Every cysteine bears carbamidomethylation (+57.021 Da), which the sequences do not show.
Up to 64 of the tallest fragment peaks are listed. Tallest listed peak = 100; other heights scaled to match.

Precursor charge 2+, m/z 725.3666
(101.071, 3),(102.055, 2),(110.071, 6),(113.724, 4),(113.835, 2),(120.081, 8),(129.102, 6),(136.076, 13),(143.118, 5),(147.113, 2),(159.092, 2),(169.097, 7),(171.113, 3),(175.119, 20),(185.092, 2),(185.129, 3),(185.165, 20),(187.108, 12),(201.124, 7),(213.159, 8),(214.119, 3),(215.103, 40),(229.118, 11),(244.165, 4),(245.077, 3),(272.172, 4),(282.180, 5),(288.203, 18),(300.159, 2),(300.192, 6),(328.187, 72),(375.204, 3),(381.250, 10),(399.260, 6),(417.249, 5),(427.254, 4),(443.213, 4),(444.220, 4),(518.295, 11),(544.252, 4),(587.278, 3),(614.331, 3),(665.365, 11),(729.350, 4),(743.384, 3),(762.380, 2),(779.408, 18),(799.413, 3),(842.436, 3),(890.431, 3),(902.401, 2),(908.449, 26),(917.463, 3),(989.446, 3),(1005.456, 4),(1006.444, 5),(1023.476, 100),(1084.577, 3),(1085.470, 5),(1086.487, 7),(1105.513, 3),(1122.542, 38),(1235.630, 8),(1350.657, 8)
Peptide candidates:
* VDLVDENFTELR (0.99)
Chemical formula: C63H100N16O23 | Theoretical neutral mass: 1448.7147 Da | Matched intensity: 78% | Backbone bonds with an ion: 11 of 11 | Protein: Ubiquitin-conjugating enzyme E2 K (Ube2k, P61087) | Location: 29-40 | Organism: Mus musculus | Measured neutral mass: 1448.719 Da | Order taken from the database: none
Ions assigned: y8 1023.476, b3 328.187, b2 215.103, y9 1122.542, y7 908.449, y1 175.119, int(LV-28) 185.165, y2 288.203, y6 779.408, a2 187.108, y5 665.365, int(DL) 229.118, y4 518.295, y10 1235.630, Imm-F 120.081, int(LV) 213.159, y11 1350.657, int(DL-28) 201.124, a3 300.192, a4 399.260, y8-17 1006.444, y3 417.249, int(DLVD) 443.213, y8-18 1005.456, b4 427.254, int(DE) 245.077, y7-18 890.431, y9-17 1105.513, Imm-E 102.055, y6-17 762.380

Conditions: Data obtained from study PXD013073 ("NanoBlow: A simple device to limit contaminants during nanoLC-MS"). The sample was prepared from Mus musculus. Conditions of this sample: material: brain tryptic digest; dose: 100 ng peptide injected. The digesting enzyme was trypsin. How were the spectra acquired? On Q Exactive, using HCD.